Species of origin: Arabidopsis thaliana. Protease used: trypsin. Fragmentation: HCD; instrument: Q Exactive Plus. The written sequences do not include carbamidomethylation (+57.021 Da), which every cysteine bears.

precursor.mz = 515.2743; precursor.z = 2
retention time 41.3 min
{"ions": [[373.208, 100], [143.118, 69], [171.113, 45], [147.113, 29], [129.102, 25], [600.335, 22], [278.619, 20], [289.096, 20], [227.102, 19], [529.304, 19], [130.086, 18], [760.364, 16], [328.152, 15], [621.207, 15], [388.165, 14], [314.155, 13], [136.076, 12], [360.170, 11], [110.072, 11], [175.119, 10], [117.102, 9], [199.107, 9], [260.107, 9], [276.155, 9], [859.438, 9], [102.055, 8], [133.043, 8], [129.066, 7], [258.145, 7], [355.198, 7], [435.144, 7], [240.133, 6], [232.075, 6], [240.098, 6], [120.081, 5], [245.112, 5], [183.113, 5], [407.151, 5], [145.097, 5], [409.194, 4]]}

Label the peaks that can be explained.
* 102.06 = imm E
* 129.07 = internal-AG
* 129.10 = y1-18
* 130.09 = y1-17
* 133.04 = imm C(cam)
* 143.12 = a2
* 147.11 = y1
* 171.11 = b2
* 199.11 = internal-PE-28
* 227.10 = internal-PE
* 232.08 = internal-CA
* 258.15 = y2-18
* 260.11 = internal-VC
* 276.16 = y2
* 289.10 = internal-CAG
* 355.20 = y3-18
* 373.21 = y3
* 388.17 = internal-VCAG
* 600.34 = y6
* 760.36 = y7
* 859.44 = y8

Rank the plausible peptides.
AVVCAGVPEK (99%)

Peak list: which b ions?
b2.

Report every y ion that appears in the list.
y1, y2, y3, y6, y7 and y8.